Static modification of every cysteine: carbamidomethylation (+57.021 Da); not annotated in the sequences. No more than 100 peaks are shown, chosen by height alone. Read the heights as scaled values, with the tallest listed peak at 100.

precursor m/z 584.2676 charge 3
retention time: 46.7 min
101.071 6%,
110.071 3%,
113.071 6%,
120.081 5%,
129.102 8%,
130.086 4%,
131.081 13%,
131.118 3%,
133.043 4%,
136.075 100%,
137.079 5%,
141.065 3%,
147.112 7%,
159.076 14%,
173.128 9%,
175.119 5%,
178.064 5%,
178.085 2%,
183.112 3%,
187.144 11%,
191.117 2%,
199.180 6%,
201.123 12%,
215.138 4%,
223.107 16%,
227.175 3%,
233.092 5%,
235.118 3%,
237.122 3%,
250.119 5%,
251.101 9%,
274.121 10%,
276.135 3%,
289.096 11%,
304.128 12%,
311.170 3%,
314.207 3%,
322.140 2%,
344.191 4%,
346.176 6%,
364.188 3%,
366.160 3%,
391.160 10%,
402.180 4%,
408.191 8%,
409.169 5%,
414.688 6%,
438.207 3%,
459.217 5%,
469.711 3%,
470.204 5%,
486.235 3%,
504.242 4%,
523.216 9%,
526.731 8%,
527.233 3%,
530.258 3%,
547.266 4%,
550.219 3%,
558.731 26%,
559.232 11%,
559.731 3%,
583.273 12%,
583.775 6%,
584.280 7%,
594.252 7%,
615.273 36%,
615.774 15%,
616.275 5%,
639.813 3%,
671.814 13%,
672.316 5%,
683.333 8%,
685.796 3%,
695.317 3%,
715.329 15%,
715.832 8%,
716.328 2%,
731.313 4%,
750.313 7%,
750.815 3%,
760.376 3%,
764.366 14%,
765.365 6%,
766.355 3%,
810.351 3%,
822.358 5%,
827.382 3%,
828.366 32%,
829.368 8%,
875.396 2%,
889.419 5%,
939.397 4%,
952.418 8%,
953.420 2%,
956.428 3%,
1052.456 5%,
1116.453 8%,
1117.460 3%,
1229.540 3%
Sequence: GTYSIICQPHAN[Deamidated]GGM[Oxidation]K [very strong, 99%]
Molecular formula: C73H115N21O25S2
Monoisotopic mass: 1749.7814 Da
Precursor error: -0.3 ppm
Intensity explained: 84%
Bonds covered: 12 of 15
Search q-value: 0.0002
Neutral mass: 1749.781 Da
Residues the ladder does not order: G1-T2, G13-M15
Peak annotations: 101.071 = imm(Q); 110.071 = imm(H); 129.102 = y1-H2O; 130.086 = y1-NH3; 131.081 = a2; 133.043 = imm(C(cam)); 136.075 = imm(Y); 137.079 = imm(Y) iso1; 141.065 = b2-H2O; 147.112 = y1; 159.076 = b2; 173.128 = internal SI-CO; 183.112 = internal SI-H2O; 199.180 = internal II-CO; 201.123 = internal SI; 223.107 = internal YS-CO; 227.175 = internal II; 233.092 = internal YS-H2O; 235.118 = internal PH; 251.101 = internal YS; 274.121 = internal IC; 276.135 = y2-H2O; 289.096 = internal CQ; 304.128 = b3-H2O; 314.207 = internal SII; 322.140 = b3; 344.191 = y4-CH4SO; 346.176 = internal YSI-H2O; 364.188 = internal YSI; 366.160 = y7 2+; 391.160 = b4-H2O; 402.180 = internal ICQ; 408.191 = y4; 409.169 = b4; 414.688 = y8 2+; 459.217 = y5-CH4SO; 470.204 = y9-NH3 2+; 504.242 = b5-H2O; 523.216 = y5; 526.731 = y10-CH4SO 2+; 527.233 = y10-CH4SO 2+ iso1; 530.258 = y6-CH4SO; 550.219 = y10-NH3 2+; 558.731 = y10 2+; 559.232 = y10 2+ iso1; 559.731 = y10 2+ iso2; 583.273 = y11-CH4SO 2+; 583.775 = y11-CH4SO 2+ iso1; 584.280 = y11-CH4SO 2+ iso2; 594.252 = y6; 615.273 = y11 2+; 615.774 = y11 2+ iso1; 616.275 = y11 2+ iso2; 639.813 = y12-CH4SO 2+; 671.814 = y12 2+; 672.316 = y12 2+ iso1; 683.333 = y13-CH4SO 2+; 715.329 = y13 2+; 715.832 = y13 2+ iso1; 716.328 = y13 2+ iso2; 731.313 = y7; 764.366 = y8-CH4SO; 765.365 = y8-CH4SO iso1; 828.366 = y8; 829.368 = y8 iso1; 939.397 = y9-NH3; 956.428 = y9; 1052.456 = y10-CH4SO; 1116.453 = y10; 1117.460 = y10 iso1; 1229.540 = y11

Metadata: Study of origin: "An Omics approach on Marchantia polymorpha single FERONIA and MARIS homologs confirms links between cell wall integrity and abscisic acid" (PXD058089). The sample under study is from Marchantia polymorpha. Experimental condition: run type: fraction series; material: thallus with rhizoids; pooled conditions: Tak-1, Tak-2, Mpfer-1, Mpmri-1; extract: strong cation exchange fractionation; fraction: SCX fraction 7. Proteins were digested with trypsin. MS/MS on Q Exactive Plus, fragmentation by HCD.